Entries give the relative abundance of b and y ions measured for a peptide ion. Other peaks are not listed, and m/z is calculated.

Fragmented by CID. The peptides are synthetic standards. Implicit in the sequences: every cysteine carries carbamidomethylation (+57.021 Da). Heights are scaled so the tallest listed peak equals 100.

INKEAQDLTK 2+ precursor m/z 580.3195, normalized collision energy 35
804.410 : 100 y7
466.756 : 88 y8++
523.777 : 79 y9++
675.367 : 62 y6
932.505 : 47 y8
361.245 : 26 y3
799.394 : 25 b7
485.272 : 22 b4
476.271 : 14 y4
604.330 : 13 y5
228.134 : 11 b2
1013.526 : 11 b9
912.479 : 9 b8
248.160 : 8 y2
356.229 : 7 b3
338.187 : 6 y6++
507.267 : 6 b9++
556.309 : 6 b5
684.367 : 6 b6
1046.548 : 4 y9
400.201 : 1 b7++

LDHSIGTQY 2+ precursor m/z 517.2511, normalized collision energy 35
426.714 : 100 b8++
852.421 : 73 b8
182.081 : 44 y1
403.196 : 32 y7++
724.362 : 24 b7
566.293 : 22 b5
310.140 : 17 y2
468.209 : 17 y4
453.209 : 12 b4
460.709 : 10 y8++
623.315 : 10 b6
805.384 : 10 y7
362.685 : 5 b7++
366.177 : 5 b3
411.187 : 5 y3
668.325 : 5 y6
229.118 : 2 b2
312.161 : 2 b6++
581.293 : 2 y5

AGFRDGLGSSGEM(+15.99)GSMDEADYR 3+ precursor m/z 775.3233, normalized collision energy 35
993.894 : 100 b20++
1043.410 : 70 y9
338.182 : 55 y2
732.274 : 48 y13++
768.316 : 45 y6
899.356 : 45 y7
717.368 : 39 b7
641.280 : 36 b13++
653.289 : 33 y5
713.307 : 33 b15++
861.421 : 30 b9
900.862 : 30 b18++
836.341 : 27 b17++
1134.517 : 27 b12
660.248 : 24 y11++
804.301 : 24 y15++
948.453 : 24 b10
986.388 : 24 y8
1075.426 : 24 b21++
524.246 : 21 y4
595.726 : 21 y10++
688.758 : 21 y12++
453.209 : 18 y3
936.380 : 18 b19++
547.262 : 15 b5
669.791 : 15 b14++
1005.475 : 15 b11
1190.445 : 15 y10
567.762 : 12 b12++
604.284 : 12 b6
889.354 : 12 y17++
503.241 : 9 b11++
1024.918 : 9 y19++
387.698 : 6 b8++
431.214 : 6 b9++
450.182 : 6 y7++
474.730 : 6 b10++
522.209 : 6 y9++
860.843 : 6 y16++
946.867 : 6 y18++
1098.452 : 6 y20++
1126.963 : 6 y21++
1281.553 : 6 b13
276.134 : 3 b3
432.235 : 3 b4
1376.509 : 3 y12

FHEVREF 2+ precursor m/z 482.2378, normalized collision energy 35
679.341 : 100 y5
408.704 : 74 y6++
285.135 : 71 b2
550.298 : 22 y4
414.177 : 18 b3
399.698 : 11 b6++
257.126 : 8 b4++
451.230 : 6 y3
166.086 : 4 y1
335.177 : 2 b5++
513.246 : 2 b4
669.347 : 1 b5
798.389 : 1 b6
816.400 : 1 y6

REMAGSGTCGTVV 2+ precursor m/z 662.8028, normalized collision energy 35
604.263 : 100 b12++
545.250 : 51 b5
1108.451 : 28 b11
554.729 : 26 b11++
632.282 : 15 b6
417.191 : 13 b3
790.351 : 10 b8
950.382 : 10 b9
488.229 : 8 b4
837.377 : 8 y9
908.414 : 8 y10
535.254 : 5 y5
636.302 : 5 y6
217.155 : 3 y2

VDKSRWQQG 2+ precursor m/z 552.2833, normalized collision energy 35
445.236 : 100 y7++
514.767 : 47 b8++
761.369 : 44 y6
900.469 : 34 b7
502.749 : 31 y8++
450.738 : 15 b7++
586.331 : 13 b5
772.410 : 13 b6
518.236 : 11 y4
674.337 : 11 y5
889.464 : 9 y7
204.098 : 7 y2
430.230 : 6 b4
215.103 : 3 b2
343.198 : 3 b3

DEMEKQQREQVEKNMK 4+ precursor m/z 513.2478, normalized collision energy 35
602.638 : 100 y14+++
505.160 : 18 b4
558.958 : 9 y13+++
553.598 : 8 b13+++
649.334 : 8 y5
217.116 : 7 y5+++
635.293 : 7 b15+++
645.652 : 7 y15+++
245.077 : 6 b2
591.613 : 5 b14+++
709.364 : 5 y11++
701.325 : 4 b11++
392.196 : 3 y3
438.734 : 3 y7++
467.886 : 3 b11+++
473.245 : 3 y11+++
503.255 : 3 y8++
581.306 : 3 y9++
633.255 : 3 b5
651.791 : 3 b10++
773.412 : 3 y12++
430.559 : 2 y10+++
515.944 : 2 y12+++
520.291 : 2 y4
587.761 : 2 b9++
645.335 : 2 y10++
765.846 : 2 b12++
374.705 : 1 y6++
376.117 : 1 b3
829.894 : 1 b13++
837.933 : 1 y13++